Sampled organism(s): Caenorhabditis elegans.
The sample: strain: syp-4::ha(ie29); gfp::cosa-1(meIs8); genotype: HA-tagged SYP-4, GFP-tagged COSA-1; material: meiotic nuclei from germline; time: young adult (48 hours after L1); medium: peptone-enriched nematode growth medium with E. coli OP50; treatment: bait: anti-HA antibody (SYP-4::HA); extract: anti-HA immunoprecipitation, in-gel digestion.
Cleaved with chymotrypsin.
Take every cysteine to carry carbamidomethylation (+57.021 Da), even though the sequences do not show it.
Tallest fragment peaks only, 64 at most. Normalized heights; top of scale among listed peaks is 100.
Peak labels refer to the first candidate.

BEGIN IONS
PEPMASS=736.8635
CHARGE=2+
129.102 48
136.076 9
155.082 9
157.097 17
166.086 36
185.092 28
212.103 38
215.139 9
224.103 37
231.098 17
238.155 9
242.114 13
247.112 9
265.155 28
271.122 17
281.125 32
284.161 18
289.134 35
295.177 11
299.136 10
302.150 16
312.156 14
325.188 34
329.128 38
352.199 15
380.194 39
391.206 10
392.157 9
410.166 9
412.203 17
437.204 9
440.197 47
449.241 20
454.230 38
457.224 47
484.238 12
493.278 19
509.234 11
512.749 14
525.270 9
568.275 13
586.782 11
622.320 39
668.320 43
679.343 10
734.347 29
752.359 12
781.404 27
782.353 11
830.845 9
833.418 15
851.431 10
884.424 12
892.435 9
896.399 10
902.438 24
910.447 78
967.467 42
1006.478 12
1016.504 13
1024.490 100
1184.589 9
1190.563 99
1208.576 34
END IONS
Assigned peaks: internal GP = 155.08, internal PS-CO = 157.10, y1 = 166.09, internal PS = 185.09, internal PN = 212.10, internal GPS-H2O = 224.10, internal GPS = 242.11, y2 = 265.16, b2-H2O = 271.12, internal PSV = 284.16, b2 = 289.13, internal GGPS = 299.14, internal PNL = 325.19, internal CPA = 329.13, internal PAPN = 380.19, b7++ = 391.21, b4-NH3 = 440.20, y4 = 449.24, internal PNLE = 454.23, b4 = 457.22, b9++ = 484.24, internal PAPNL = 493.28, b10++ = 512.75, internal PNLEGG = 568.28, internal PAPNLE = 622.32, b6 = 668.32, b7 = 781.40, b8-H2O = 892.44, b8 = 910.45, b9 = 967.47, b10-H2O = 1006.48, y10 = 1016.50, b10 = 1024.49, y12 = 1184.59, b12-H2O = 1190.56, b12 = 1208.58
Putative IDs:
1) KCPAPNLEGGPSVF - 99%
Mods: only the fixed ones | Calculated mass: 1471.7129 Da | Intensity explained: 73% | Backbone bonds with an ion: 9 of 13 | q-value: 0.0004 | Measured neutral mass: 1471.712 Da | Specificity: one end was not made by the enzyme